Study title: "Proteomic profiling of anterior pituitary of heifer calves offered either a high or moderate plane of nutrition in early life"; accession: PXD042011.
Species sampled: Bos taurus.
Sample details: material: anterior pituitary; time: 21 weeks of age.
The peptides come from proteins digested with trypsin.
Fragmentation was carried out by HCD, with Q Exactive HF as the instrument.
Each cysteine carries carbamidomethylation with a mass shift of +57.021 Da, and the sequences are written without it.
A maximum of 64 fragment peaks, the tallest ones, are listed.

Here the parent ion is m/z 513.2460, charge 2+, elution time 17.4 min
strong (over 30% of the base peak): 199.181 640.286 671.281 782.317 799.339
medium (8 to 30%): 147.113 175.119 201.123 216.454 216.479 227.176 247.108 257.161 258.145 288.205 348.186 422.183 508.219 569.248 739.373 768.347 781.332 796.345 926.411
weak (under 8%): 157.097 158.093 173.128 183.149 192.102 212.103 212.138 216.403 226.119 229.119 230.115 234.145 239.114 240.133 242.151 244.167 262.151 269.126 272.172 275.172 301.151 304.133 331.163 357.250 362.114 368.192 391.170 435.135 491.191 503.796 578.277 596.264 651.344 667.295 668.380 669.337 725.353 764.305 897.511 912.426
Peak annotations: y1 (175.119), y2 (262.151), y3 (422.183), y4 (569.248), y5 (640.286), y6 (768.347), y8 (926.411), b2 (157.097), b3 (258.145), y1-NH3 (158.093), b3-H2O (240.133), b4-H2O (368.192), int. TQA (301.151)
Assignment: VGTQAFCSR
Assignment confidence: secure
Mods: only the fixed ones; Precursor error: +1.4 ppm; Organism: Bos taurus; Observed mass: 1024.477 Da; Order taken from the database: none
Likely also present: LIQYCNSK (2+), giving y1 (147.113), b2 (227.176), y2 (234.145), y3 (348.186), y4 (508.219), y5 (671.281), y6 (799.339), y7 (912.426)